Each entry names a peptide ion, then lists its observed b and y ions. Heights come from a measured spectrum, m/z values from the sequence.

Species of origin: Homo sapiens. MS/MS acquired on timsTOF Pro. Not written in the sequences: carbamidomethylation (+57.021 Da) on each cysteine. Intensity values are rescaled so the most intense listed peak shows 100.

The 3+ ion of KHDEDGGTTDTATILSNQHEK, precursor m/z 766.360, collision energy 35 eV
266.161 38 b2
371.678 30 y6++
413.214 25 y3
428.220 32 y7++
471.202 24 b9++
484.762 38 y8++
510.231 21 b4
528.715 33 b10++
535.285 70 y9++
541.273 27 y4
570.804 52 y10++
579.239 84 b11++
614.757 78 b12++
625.258 52 b5
655.316 31 y5
665.281 59 b13++
721.823 26 b14++
739.301 17 b7
742.348 100 y6
855.432 89 y7
894.424 34 y17++
941.396 27 b9
958.945 29 y18++
968.516 27 y8
1016.459 33 y19++
1056.423 42 b10
1069.564 26 y9
1140.601 46 y10
1157.471 6 b11
1228.508 29 b12
1329.555 28 b13

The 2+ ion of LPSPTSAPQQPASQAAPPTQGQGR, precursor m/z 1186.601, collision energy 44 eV
417.220 43 y4
545.279 71 y5
583.309 38 b6
654.346 21 b7
743.379 64 y7
840.432 100 y8
911.469 18 y9
1007.516 26 b10
1197.597 49 y12
1268.634 9 y13
1365.687 46 y14
1532.770 9 b16

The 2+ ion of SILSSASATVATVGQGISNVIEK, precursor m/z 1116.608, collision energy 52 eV
314.207 53 b3
389.239 67 y3
401.239 45 b4
559.309 100 b6
602.351 72 y5
646.341 24 b7
689.383 80 y6
717.378 37 b8
802.467 22 y7
818.425 49 b9
859.488 48 y8
917.494 22 b10
987.547 41 y9
988.531 12 b11
1044.568 97 y10
1089.579 12 b12
1143.637 25 y11
1188.647 45 b13
1244.684 24 y12
1245.668 26 b14
1315.722 39 y13
1373.727 24 b15
1414.790 74 y14
1515.838 11 y15

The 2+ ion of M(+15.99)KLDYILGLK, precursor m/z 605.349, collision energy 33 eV
260.197 31 y2
276.138 72 b2
317.218 69 y3
389.222 81 b3
430.302 100 y4
504.249 32 b4
543.386 62 y5
667.312 13 b5
706.450 83 y6
780.396 33 b6
821.477 54 y7
893.480 44 b7
934.561 89 y8
950.502 40 b8
1063.586 24 b9

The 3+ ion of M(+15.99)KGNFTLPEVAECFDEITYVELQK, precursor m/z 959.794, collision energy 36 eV
275.171 57 y2
348.163 81 b6++
388.255 83 y3
447.202 50 b4
517.298 76 y4
517.752 82 b9++
561.806 53 y9++
567.287 91 b10++
594.270 57 b5
602.805 62 b11++
616.366 100 y5
619.319 26 y10++
667.326 65 b12++
692.853 22 y11++
695.318 82 b6
747.342 41 b13++
772.869 44 y12++
779.430 83 y6
808.402 93 b7
820.876 26 b14++
837.390 45 y13++
880.477 50 y7
905.455 27 b8
942.911 50 b16++
986.964 50 y16++
993.562 27 y8
999.453 20 b17++
1034.498 43 b9
1035.490 71 y17++
1049.977 77 b18++
1092.032 45 y18++
1122.604 41 y9
1131.508 19 b19++
1133.566 8 b10
1181.042 37 b20++
1204.603 37 b11
1216.091 45 y20++
1237.631 40 y10
1245.564 54 b21++
1302.106 30 b22++
1366.135 22 b23++
1384.699 41 y11
1673.773 20 y13

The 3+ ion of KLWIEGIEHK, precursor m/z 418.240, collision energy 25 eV
284.172 28 y2
292.164 20 y5++
364.211 30 b6++
413.214 30 y3
413.227 12 y7++
428.266 56 b3
506.267 5 y8++
526.298 18 y4
541.350 31 b4
583.320 100 y5
670.392 2 b5
712.362 15 y6
727.414 8 b6
825.446 8 y7

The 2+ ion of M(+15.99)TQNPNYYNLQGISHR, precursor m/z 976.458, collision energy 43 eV
312.178 43 y2
377.149 78 b3
399.210 69 y3
491.192 67 b4
512.294 12 y4
569.315 87 y5
588.245 83 b5
697.374 52 y6
810.458 23 y7
865.351 100 b7
924.501 54 y8
1028.414 61 b8
1087.564 99 y9
1250.628 26 y10
1255.541 78 b10
1461.723 47 y12
1575.766 11 y13